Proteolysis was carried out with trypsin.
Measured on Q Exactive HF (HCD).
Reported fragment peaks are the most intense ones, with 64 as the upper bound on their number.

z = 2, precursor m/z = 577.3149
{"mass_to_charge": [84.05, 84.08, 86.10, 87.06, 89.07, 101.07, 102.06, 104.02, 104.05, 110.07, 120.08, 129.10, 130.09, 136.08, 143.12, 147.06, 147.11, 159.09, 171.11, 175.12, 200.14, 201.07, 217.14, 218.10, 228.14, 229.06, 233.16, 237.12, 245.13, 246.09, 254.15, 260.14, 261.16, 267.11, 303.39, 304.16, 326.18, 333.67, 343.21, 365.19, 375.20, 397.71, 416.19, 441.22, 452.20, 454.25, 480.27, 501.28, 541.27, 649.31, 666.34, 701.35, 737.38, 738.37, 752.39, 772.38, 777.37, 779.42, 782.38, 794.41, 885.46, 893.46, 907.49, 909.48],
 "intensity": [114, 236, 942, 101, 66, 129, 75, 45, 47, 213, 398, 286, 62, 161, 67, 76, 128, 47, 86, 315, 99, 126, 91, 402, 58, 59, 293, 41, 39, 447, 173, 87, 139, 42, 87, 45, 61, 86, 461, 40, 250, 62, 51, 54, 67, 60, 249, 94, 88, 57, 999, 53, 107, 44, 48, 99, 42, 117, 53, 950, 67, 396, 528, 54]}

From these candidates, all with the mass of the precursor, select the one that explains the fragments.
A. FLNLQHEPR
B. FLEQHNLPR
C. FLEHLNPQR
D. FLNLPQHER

D fits best. A count of matched b and y ions gives 7 for A, 3 for B, 3 for C and 9 for D.

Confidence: secure
Fragment matches: 666.34 y5, 86.10 immonium L/I, 120.08 immonium F, 893.46 y7, 175.12 y1, 233.16 a2, 375.20 b3, 110.07 immonium H, 261.16 b2, 101.07 immonium Q, 779.42 y6, 84.05 immonium E-H2O, 87.06 immonium N, 333.67 y5++, 102.06 immonium E, 649.31 y5-NH3, 441.22 y3, 304.16 y2